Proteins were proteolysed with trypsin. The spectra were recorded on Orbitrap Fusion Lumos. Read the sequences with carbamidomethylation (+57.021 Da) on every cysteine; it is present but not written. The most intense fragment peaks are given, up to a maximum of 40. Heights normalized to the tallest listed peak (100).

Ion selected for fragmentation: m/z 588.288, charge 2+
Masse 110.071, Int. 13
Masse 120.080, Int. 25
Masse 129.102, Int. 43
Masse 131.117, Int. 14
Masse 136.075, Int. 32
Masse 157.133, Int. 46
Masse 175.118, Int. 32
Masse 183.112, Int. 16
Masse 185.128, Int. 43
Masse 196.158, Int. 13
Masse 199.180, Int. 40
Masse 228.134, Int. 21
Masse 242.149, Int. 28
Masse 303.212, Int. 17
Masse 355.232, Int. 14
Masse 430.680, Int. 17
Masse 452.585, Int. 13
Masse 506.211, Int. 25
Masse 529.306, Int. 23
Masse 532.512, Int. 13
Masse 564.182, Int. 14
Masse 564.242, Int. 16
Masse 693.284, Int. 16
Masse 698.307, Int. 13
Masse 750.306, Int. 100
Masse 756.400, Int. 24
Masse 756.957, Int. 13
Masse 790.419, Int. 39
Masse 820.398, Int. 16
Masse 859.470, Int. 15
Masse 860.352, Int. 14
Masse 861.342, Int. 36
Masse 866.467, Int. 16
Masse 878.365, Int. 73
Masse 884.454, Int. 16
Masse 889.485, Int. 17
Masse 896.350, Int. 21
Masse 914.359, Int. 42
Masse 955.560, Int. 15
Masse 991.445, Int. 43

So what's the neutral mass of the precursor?
Neutral mass: 1174.561 Da; formula: (m/z − 1.00728) × 2.

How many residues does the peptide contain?
10 residues in total.

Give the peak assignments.
157.133 is a2, 175.118 is y1, 185.128 is b2, 242.149 is internal IQ, 355.232 is internal LIQ, 430.680 is y7-H2O++, 564.242 is y4, 693.284 is y5, 750.306 is y6, 860.352 is y7-H2O, 861.342 is y7-NH3, 878.365 is y7, 991.445 is y8

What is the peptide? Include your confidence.
1. ALIQGEEMER (confidence 99%)

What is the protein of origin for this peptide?
histidine kinase (Fjoh_0560, A5FMH3), residues 465 to 474.

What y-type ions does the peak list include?
y1, y4, y5, y6, y7 and y8.